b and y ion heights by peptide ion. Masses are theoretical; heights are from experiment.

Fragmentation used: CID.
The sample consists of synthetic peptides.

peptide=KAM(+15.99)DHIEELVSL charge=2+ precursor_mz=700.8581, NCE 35
219.134	2	y2
318.202	1	y3
462.202	1	b4
485.719	7	b8++
542.261	35	b9++
560.329	6	y5
591.795	100	b10++
599.261	1	b5
635.311	27	b11++
712.345	3	b6
841.387	3	b7
970.430	4	b8
1083.514	7	b9
1182.582	6	b10

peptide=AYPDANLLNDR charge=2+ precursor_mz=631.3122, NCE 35
235.108	1	b2
404.189	2	y3
514.262	100	y9++
517.273	3	y4
518.225	1	b5
744.400	2	y6
745.352	1	b7
815.437	1	y7
1027.517	9	y9

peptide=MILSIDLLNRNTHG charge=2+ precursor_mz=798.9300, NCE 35
245.132	7	b2
314.146	13	y3
358.216	10	b3
428.189	10	y4
445.248	9	b4
462.754	6	y8++
520.268	3	y9++
558.332	7	b5
576.810	6	y10++
584.290	27	y5
585.339	12	b10++
620.326	39	y11++
642.361	7	b11++
673.359	16	b6
676.868	100	y12++
692.884	16	b12++
698.333	66	y6
733.410	18	y13++
761.414	76	b13++
786.443	15	b7
811.417	33	y7
899.527	4	b8
924.501	78	y8
1013.570	4	b9
1039.528	79	y9
1152.612	21	y10
1169.671	19	b10
1239.644	36	y11
1283.714	16	b11
1352.728	12	y12
1384.762	64	b12

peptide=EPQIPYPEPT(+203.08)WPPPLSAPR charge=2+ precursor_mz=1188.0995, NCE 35
430.241	2	y4
468.245	6	b4
565.298	1	b5
640.378	3	y6
711.375	6	y11++
728.361	5	b6
737.430	10	y7
824.422	3	y13++
825.414	3	b7
834.483	100	y8
954.457	43	b8
1011.023	8	y16++
1020.562	8	y9
1075.052	3	y17++
1123.578	1	y18++
1421.742	19	y11
1647.838	25	y13
1810.901	1	y14
1907.954	24	y15

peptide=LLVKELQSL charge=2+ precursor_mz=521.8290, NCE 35
219.134	39	y2
227.175	45	b2
326.244	13	b3
347.193	16	y3
348.736	3	b6++
408.745	4	y7++
412.766	7	b7++
454.339	7	b4
456.282	43	b8++
460.277	3	y4
465.287	21	y8++
583.381	5	b5
589.319	8	y5
696.465	32	b6
717.414	28	y6
816.483	100	y7
824.524	80	b7
911.556	15	b8
929.567	4	y8

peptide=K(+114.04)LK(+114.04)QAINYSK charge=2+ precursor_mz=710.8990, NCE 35
234.145	10	y2
348.190	1	y6++
356.229	29	b2
397.208	23	y3
511.251	46	y4
512.799	3	b7++
533.288	4	y8++
589.830	100	y9++
594.330	3	b8++
598.367	28	b3
624.335	20	y5
637.846	8	b9++
695.372	40	y6
726.426	9	b4
797.463	11	b5
823.431	33	y7
910.547	41	b6
1024.590	11	b7
1065.569	70	y8
1178.653	10	y9
1187.653	14	b8
1274.685	4	b9

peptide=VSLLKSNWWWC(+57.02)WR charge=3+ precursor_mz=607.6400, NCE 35
175.119	1	y1
187.108	6	b2
261.118	2	y3++
271.189	1	b5++
300.192	3	b3
314.705	2	b6++
354.158	15	y4++
361.198	9	y2
371.727	1	b7++
413.276	8	b4
447.197	14	y5++
464.766	9	b8++
521.229	34	y3
540.237	6	y6++
541.371	8	b5
557.806	24	b9++
597.259	5	y7++
628.403	3	b6
640.775	5	y8++
650.846	12	b10++
704.822	16	y9++
707.308	94	y4
730.861	3	b11++
742.446	6	b7
761.364	34	y10++
817.906	100	y11++
823.900	1	b12++
861.422	38	y12++
893.388	19	y5
928.525	31	b8
1114.604	9	b9

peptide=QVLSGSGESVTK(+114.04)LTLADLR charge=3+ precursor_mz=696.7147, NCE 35
228.134	8	b2
288.203	100	y2
294.179	1	y5++
341.218	7	b3
344.703	3	y6++
401.245	3	y7++
403.230	30	y3
428.250	3	b4
474.267	79	y4
485.272	3	b5
522.314	17	y8++
572.304	3	b6
572.838	35	y9++
587.351	67	y5
622.372	6	y10++
629.325	13	b7
644.331	5	b12++
665.888	15	y11++
688.399	73	y6
730.409	5	y12++
751.396	5	b14++
758.368	15	b8
801.483	44	y7
802.436	33	y14++
807.938	5	b15++
830.947	66	y15++
843.457	5	b16++
845.400	2	b9
874.463	67	y16++
900.971	22	b17++
931.005	97	y17++
944.468	10	b10
957.513	3	b18++
980.539	5	y18++
1043.621	7	y8
1045.516	6	b11
1144.668	7	y9

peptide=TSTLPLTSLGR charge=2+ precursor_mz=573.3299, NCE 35
189.087	1	b2
232.140	1	y2
290.135	4	b3
345.224	1	y3
372.224	7	y7++
403.219	15	b4
428.766	3	y8++
432.257	5	y4
479.290	3	y9++
533.304	4	y5
613.356	1	b6
646.388	2	y6
714.403	2	b7
743.441	100	y7
856.525	6	y8
957.573	10	y9

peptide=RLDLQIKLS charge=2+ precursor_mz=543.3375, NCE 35
219.134	4	y2
270.192	2	b2
347.229	4	y3
385.219	5	b3
434.274	6	b7++
460.313	4	y4
465.287	1	y8++
490.816	100	b8++
498.303	4	b4
626.362	9	b5
701.456	3	y6
739.446	29	b6
867.541	22	b7
980.625	3	b8